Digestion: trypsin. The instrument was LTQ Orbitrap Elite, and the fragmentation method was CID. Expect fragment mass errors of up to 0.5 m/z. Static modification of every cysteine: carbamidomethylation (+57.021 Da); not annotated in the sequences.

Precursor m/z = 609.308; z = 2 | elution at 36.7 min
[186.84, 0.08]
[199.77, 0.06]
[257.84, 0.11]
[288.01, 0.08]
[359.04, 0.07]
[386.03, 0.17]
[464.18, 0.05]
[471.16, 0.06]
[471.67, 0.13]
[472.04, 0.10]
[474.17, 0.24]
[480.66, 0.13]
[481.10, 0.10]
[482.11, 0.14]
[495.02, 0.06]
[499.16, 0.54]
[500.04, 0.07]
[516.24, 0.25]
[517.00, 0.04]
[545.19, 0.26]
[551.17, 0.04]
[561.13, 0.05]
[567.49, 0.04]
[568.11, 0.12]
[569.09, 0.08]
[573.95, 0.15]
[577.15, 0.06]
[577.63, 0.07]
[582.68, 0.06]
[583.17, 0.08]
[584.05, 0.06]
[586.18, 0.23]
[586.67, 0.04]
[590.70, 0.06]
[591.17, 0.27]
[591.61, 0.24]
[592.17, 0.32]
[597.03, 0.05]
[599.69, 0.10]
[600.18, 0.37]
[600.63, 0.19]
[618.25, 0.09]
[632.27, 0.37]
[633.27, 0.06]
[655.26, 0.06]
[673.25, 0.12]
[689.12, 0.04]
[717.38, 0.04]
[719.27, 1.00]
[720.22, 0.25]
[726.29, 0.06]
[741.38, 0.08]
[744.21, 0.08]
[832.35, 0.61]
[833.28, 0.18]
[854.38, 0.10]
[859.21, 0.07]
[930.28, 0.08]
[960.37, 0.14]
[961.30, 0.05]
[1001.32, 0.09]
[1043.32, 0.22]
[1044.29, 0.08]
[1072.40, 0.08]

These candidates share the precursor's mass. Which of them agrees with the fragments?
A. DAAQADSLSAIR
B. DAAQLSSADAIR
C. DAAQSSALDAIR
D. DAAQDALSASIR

The answer is DAAQLSSADAIR, option B. Matched ions (b and y): 12 for A, 20 for B, 14 for C and 12 for D.

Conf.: 99%
Marked peaks: b2 186.84, y2 288.01, y3 359.04, b4 386.03, a5 471.16, y9-H2O 2+ 471.67, y4 474.17, y9 2+ 480.66, b5-H2O 481.10, b5-NH3 482.11, b5 499.16, b5 isotope 500.04, y10 2+ 516.24, y5 545.19, b6-H2O 568.11, b6 586.18, precursor-H2O 2+ 600.18, y6 632.27, y6 isotope 633.27, b7-H2O 655.26, b7 673.25, y7 719.27, y7 isotope 720.22, b8-H2O 726.29, b8 744.21, y8 832.35, y8 isotope 833.28, b9 859.21, b10 930.28, y9 960.37, y9 isotope 961.30, b11 1043.32, b11 isotope 1044.29